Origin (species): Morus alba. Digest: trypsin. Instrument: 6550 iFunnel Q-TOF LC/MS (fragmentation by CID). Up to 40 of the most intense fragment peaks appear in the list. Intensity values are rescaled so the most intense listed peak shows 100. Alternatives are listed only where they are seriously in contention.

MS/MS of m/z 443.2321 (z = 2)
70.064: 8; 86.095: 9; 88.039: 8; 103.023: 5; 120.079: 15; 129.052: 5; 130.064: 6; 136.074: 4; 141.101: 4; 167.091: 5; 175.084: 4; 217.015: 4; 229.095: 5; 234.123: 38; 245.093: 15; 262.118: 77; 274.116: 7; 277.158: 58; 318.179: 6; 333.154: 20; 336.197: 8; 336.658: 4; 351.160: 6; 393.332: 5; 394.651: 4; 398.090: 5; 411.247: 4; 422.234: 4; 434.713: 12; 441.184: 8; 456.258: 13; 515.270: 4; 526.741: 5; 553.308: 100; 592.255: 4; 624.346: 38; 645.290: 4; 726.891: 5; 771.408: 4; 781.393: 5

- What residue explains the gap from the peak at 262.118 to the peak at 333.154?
  A difference of 71.036 is observed; it matches alanine (A), residue mass 71.037.

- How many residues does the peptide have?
  Residue count: 8.

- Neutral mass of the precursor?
  (m/z − 1.00728) × 2 = 884.450 Da.

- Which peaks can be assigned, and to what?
  456.258	y4
553.308	y5
277.158	y5^2
624.346	y6
771.408	y7
262.118	b2
333.154	b3
245.093	b2-NH3
234.123	a2
434.713	parent-NH3^2
70.064	Imm-P
120.079	Imm-F

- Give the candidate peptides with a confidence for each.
  NFAPPSPR
Conf.: 99%

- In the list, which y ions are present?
  y4, y5, y6 and y7.

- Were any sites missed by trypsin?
  No, none.

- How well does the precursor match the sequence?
  The error is -0.9 ppm, given a calculated m/z of 443.2325.

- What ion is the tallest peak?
  Peak at m/z 553.308, assigned y5: the last 5 residues (PPSPR), charge 1+.